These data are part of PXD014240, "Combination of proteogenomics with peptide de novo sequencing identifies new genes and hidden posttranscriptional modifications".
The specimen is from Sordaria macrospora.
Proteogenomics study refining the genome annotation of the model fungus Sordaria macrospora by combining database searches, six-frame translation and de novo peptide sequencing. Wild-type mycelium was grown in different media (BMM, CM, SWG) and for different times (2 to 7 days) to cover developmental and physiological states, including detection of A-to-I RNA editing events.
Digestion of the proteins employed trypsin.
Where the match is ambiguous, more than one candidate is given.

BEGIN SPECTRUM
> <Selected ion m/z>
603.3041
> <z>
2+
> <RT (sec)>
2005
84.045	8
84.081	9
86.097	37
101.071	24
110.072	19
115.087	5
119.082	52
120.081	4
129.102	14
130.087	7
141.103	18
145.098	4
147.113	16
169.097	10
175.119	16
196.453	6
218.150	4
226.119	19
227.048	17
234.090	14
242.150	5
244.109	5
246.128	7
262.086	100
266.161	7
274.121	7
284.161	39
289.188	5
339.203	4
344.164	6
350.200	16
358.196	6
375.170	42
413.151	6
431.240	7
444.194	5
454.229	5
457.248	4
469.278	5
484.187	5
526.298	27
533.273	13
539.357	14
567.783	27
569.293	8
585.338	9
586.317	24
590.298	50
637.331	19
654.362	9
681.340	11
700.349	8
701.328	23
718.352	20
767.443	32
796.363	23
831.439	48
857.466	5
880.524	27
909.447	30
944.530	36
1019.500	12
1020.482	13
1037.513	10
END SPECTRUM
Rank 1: TC[Carbamidomethyl]ILQGPM[Oxidation]AAK
Estimated confidence: very high, 99%
Modifications: carbamidomethylation on C2 and oxidation on M8 | Chemical formula: C50H88N14O16S2 | Monoisotopic mass: 1204.5944 Da | Intensity explained: 53% | Backbone bonds with an ion: 8 of 10 | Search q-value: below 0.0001 | Taxon: Sordaria macrospora
Fragment annotation: 84.045 [Imm-Q-NH3] | 84.081 [Imm-K-NH3] | 86.097 [Imm-L/I] | 101.071 [Imm-Q] | 129.102 [y1-H2O+] | 130.087 [y1-NH3+] | 147.113 [y1+] | 218.150 [y2+] | 234.090 [a2+] | 262.086 [b2+] | 289.188 [y3+] | 375.170 [b3+] | 469.278 [y5-CH4SO+] | 526.298 [y6-CH4SO+] | 533.273 [y5+] | 590.298 [y6+] | 654.362 [y7-CH4SO+] | 701.328 [y7-NH3+] | 718.352 [y7+] | 767.443 [y8-CH4SO+] | 831.439 [y8+] | 880.524 [y9-CH4SO+] | 944.530 [y9+]